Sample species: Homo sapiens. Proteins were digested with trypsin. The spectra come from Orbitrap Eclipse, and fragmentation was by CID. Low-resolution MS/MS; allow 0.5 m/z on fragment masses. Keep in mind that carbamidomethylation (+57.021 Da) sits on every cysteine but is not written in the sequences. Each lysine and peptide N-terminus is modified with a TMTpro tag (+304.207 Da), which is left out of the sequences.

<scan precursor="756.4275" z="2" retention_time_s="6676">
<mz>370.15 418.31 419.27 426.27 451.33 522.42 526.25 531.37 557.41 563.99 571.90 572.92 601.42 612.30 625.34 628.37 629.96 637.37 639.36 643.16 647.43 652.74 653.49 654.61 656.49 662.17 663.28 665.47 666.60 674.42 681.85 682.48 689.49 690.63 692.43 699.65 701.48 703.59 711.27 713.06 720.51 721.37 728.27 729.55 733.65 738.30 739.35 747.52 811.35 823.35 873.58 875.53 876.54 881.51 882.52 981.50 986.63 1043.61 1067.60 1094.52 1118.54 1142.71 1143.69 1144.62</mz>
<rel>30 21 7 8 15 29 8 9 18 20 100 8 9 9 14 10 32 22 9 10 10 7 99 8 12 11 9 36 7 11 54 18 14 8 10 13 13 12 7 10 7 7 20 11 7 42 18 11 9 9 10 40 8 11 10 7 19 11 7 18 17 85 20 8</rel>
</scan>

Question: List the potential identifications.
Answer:
1. ILGLGDLGVYGM 99%

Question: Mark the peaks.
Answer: 370.15: y3; 418.31: b1; 419.27: b1 13C; 526.25: y5; 531.37: b2; 639.36: y6; 701.48: b4; 747.52: p-H2O^2; 811.35: y8; 873.58: b6; 981.50: y10; 986.63: b7; 1043.61: b8; 1094.52: y11; 1142.71: b9; 1143.69: b9 13C